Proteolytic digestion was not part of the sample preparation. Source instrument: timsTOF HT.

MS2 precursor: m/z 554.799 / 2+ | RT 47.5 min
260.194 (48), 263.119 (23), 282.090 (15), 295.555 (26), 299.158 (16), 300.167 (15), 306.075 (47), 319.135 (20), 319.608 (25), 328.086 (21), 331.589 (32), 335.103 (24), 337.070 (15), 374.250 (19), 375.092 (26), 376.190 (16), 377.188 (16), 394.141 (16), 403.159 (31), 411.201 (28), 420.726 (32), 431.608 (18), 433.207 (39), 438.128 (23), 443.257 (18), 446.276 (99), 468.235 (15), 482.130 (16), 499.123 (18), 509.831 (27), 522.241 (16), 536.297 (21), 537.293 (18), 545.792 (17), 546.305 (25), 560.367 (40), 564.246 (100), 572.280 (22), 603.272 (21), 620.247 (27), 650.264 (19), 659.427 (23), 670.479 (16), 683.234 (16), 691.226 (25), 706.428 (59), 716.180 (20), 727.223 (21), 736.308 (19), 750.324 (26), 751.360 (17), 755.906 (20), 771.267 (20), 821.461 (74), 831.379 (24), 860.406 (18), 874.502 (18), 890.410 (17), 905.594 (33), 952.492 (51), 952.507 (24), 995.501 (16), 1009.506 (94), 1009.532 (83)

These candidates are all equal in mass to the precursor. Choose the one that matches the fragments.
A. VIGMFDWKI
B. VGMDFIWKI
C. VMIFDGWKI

B = VGMDFIWKI. b and y ions that find a matching peak: 3 for A, 7 for B and 3 for C.

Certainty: confident
Peak labels:
260.19 → y2
446.28 → y3
706.43 → y5
821.46 → y6
952.49 → y7
1009.51 → y8
403.16 → b4
468.24 → y7-NH3++
831.38 → b7-H2O
545.79 → precursor-H2O++
394.14 → int MDF